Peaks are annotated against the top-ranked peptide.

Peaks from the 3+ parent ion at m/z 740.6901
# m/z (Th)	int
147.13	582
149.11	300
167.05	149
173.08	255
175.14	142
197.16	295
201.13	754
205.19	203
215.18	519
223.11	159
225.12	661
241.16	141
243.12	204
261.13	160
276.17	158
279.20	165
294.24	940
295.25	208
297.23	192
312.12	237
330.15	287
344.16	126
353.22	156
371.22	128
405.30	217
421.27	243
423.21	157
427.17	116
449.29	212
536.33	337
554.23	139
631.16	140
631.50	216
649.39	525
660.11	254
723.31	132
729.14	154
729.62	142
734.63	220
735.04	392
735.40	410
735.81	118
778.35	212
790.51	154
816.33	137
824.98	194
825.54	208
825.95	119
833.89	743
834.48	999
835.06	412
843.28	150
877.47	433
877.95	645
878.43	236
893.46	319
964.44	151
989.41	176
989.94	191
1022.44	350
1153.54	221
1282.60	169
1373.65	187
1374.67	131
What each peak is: {"147.13": "y1", "294.24": "y2", "423.21": "y3", "536.33": "y4", "833.89": "y14++", "877.47": "y15++", "631.16": "y16+++", "989.94": "y17++", "660.11": "y17+++", "243.12": "b2", "330.15": "b3", "554.23": "b5", "843.28": "b15++", "964.44": "b17++", "276.17": "y2-H2O", "405.30": "y3-H2O", "824.98": "y14-H2O++", "449.29": "b4-H2O", "790.51": "b14-H2O++", "215.18": "a2", "312.12": "b3-H2O or y5++", "735.04": "p-H2O+++"}
Peptide call: ELSHSPPRENSFESSLEFK
Confidence: 99%
Mods: none | Formula: C97H146N26O34 | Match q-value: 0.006 | Organism: Mus musculus | Measured neutral mass: 2219.048 Da

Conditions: The sample under study is from Mus musculus. Sample conditions: strain: embryonic stem cells; material: nuclear extract; genotype: FLAG-BMAL1 expressing; treatment: anti-FLAG immunoprecipitation; extract: anti-FLAG pull-down, on-bead tryptic digest. Peptides were generated by digestion with trypsin. Instrument = LTQ Orbitrap; fragmentation = HCD. Expect fragment mass errors of up to 0.5 m/z.